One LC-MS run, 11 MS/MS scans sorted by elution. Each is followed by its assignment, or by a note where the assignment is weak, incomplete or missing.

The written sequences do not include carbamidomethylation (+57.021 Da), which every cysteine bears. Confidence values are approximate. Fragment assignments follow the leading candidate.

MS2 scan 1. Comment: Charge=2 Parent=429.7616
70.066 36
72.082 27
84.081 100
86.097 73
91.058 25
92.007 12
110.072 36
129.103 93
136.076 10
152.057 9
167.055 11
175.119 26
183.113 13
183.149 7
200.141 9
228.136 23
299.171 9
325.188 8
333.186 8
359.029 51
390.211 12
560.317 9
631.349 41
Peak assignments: no ion series assigned
Top hit: no reliable match

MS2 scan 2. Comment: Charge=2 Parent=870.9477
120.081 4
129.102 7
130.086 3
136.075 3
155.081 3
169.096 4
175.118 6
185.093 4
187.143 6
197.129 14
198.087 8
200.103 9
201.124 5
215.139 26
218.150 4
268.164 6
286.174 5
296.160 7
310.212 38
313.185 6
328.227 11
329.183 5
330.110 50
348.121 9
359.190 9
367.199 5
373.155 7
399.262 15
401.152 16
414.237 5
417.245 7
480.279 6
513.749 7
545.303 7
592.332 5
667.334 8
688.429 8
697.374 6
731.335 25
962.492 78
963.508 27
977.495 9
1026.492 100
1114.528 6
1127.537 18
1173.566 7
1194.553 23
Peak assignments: no ion series assigned
Top hit: none found

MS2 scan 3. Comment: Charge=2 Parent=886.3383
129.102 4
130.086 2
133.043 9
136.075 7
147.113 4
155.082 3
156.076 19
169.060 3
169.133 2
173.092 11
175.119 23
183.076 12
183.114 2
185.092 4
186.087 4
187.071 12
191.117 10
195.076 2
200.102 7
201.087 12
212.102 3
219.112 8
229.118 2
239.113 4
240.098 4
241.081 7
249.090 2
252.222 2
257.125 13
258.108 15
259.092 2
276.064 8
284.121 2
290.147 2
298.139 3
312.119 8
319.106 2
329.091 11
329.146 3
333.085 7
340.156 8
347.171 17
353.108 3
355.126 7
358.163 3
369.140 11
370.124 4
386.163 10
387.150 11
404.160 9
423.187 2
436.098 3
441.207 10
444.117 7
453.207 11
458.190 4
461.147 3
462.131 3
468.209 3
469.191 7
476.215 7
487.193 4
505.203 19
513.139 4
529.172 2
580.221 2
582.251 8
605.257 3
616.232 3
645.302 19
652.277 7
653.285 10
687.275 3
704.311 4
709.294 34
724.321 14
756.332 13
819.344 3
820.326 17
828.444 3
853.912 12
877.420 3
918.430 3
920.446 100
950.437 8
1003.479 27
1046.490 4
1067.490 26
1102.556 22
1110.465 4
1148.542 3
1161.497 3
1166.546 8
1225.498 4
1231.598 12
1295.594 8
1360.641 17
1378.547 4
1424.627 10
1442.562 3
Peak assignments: no ion series assigned
Top hit: none found

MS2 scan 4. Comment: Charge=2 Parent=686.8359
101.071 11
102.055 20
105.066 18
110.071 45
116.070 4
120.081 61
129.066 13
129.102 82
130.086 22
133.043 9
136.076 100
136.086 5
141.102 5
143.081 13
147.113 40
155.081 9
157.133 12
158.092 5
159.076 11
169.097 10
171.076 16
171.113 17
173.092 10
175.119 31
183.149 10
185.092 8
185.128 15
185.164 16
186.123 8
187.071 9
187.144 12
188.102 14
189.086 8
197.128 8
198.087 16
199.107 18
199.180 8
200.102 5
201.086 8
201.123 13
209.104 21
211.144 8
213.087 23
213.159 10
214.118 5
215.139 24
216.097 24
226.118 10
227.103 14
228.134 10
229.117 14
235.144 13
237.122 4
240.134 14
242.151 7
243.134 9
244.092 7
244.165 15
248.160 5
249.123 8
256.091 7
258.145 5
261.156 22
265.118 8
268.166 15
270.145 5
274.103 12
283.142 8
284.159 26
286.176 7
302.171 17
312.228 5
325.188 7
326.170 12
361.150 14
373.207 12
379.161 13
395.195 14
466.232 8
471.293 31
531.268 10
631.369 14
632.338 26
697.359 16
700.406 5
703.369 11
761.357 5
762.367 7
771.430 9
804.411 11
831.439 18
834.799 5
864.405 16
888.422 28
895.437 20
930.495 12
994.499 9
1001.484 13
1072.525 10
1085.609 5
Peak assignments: no ion series assigned
Top hit: no peptide assigned

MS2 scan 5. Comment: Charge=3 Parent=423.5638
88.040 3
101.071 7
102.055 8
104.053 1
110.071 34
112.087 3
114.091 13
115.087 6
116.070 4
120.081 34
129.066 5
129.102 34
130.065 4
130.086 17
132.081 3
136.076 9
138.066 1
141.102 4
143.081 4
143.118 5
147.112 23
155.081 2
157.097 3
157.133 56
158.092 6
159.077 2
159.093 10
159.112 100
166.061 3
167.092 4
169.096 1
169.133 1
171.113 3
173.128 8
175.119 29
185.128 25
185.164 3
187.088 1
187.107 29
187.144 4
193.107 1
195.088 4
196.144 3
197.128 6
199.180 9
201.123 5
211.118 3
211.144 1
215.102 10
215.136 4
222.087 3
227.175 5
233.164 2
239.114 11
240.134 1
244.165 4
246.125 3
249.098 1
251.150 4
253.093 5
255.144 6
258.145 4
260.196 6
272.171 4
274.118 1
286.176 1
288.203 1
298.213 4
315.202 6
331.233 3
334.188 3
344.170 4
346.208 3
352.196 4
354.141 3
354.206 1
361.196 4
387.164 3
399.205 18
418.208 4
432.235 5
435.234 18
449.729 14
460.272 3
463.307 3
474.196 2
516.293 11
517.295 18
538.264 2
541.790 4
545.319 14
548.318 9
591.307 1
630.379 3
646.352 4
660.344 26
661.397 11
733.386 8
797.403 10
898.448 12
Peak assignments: no ion series assigned
Top hit: unidentified

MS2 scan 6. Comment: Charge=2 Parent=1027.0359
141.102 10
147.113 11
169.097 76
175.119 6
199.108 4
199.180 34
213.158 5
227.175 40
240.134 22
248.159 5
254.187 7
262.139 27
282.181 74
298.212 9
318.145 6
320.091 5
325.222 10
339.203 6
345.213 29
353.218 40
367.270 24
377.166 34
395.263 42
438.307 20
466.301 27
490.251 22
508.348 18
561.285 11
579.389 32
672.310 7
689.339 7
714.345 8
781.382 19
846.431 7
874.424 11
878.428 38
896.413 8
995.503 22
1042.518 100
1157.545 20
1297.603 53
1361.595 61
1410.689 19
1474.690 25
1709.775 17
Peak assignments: no ion series assigned
Top hit: no confident match

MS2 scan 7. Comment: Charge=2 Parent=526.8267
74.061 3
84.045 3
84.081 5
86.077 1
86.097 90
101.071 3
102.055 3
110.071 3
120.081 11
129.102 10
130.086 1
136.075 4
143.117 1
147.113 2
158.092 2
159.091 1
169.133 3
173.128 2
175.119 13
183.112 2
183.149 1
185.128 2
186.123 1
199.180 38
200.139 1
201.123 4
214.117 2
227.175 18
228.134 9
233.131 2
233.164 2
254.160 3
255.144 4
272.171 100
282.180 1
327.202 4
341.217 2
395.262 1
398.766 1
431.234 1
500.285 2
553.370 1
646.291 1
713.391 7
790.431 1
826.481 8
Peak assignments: no ion series assigned
Top hit: unidentified

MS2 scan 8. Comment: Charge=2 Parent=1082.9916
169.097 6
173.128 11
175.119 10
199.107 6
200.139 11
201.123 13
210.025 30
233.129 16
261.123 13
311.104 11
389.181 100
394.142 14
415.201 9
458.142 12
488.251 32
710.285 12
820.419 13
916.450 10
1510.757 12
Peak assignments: no ion series assigned
Top hit: no confident match

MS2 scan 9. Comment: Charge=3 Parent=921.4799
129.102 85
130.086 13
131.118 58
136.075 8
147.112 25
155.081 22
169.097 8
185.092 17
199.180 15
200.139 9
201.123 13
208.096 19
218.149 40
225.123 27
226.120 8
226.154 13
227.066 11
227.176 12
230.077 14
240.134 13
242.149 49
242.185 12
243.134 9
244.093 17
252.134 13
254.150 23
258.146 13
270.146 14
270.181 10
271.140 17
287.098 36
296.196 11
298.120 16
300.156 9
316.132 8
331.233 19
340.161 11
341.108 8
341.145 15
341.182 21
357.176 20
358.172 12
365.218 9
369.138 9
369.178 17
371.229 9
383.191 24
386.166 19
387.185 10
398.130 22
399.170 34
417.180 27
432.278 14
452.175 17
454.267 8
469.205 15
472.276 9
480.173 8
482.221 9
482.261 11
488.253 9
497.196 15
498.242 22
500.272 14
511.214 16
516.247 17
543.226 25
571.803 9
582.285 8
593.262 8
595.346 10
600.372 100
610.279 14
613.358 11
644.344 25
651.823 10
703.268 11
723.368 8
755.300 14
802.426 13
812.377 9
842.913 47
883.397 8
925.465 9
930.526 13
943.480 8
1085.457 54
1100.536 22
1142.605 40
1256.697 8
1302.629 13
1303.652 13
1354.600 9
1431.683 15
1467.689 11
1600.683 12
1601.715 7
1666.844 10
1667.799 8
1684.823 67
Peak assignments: no ion series assigned
Top hit: unknown
Seems to contain ions of: LQDNGVLLEGSLLKPSMTVPGVECPDKSDPATIAK, 4+, precursor 920.73. Ions: y1 (147.112); y2 (218.149); b2 (242.149); y3 (331.233); b3 (357.176); y6 (600.372); y8 (802.426); y9 (930.526); y11 (1142.605); y12 (1302.629); y13 (1431.683); y16 (1684.823)

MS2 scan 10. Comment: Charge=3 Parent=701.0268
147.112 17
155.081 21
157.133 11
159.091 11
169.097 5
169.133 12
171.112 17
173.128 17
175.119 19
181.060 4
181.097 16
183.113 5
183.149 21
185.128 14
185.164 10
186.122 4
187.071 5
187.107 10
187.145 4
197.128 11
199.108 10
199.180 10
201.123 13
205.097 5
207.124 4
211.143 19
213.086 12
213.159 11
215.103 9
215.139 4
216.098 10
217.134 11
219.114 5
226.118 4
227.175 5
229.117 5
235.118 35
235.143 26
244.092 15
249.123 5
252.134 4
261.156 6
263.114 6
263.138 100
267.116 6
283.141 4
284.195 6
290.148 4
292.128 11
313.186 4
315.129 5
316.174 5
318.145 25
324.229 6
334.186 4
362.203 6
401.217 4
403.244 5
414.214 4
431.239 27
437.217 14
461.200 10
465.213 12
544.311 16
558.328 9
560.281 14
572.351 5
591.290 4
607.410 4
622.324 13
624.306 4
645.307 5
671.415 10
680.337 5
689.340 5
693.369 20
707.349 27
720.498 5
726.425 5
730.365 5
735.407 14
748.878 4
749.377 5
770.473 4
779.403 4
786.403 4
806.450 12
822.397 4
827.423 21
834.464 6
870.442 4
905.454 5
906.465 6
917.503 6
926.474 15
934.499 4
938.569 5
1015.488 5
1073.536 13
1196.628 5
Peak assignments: y1 +K (147.112); y2 +N (261.156); y3 +T (362.203); y5 +LM[Oxidation] (622.324); y6 +L (735.407); y7 +V (834.464); b2 +YV (263.138); y5-CH4SO (558.328); y7-CH4SO (770.473); a2 (235.143)
Top hit: YVYQPIENLM[Oxidation]VLLM[Oxidation]TNK 0.70 / none of these 0.30

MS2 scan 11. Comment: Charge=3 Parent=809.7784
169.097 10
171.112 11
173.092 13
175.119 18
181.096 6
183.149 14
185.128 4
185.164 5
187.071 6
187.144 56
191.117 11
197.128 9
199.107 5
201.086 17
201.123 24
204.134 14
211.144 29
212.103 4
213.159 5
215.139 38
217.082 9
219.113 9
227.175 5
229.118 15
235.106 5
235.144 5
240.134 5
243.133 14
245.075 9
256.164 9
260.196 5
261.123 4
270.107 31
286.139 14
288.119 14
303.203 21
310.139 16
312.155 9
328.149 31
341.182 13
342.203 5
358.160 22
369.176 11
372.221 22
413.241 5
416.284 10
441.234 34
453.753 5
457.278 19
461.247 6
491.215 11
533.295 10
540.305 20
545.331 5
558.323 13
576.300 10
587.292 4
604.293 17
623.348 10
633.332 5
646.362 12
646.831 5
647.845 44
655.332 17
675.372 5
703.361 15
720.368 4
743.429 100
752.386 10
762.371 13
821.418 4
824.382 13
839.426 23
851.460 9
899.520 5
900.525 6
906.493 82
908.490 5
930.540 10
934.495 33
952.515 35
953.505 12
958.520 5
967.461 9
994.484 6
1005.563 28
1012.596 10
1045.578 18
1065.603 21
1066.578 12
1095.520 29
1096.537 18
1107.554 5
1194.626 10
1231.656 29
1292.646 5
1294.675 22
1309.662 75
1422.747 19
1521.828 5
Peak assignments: no ion series assigned
Top hit: unidentified

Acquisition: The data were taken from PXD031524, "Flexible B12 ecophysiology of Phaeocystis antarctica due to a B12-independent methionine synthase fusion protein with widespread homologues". The biological source of the sample is Phaeocystis antarctica. Cleaved with trypsin. These spectra were measured on Q Exactive.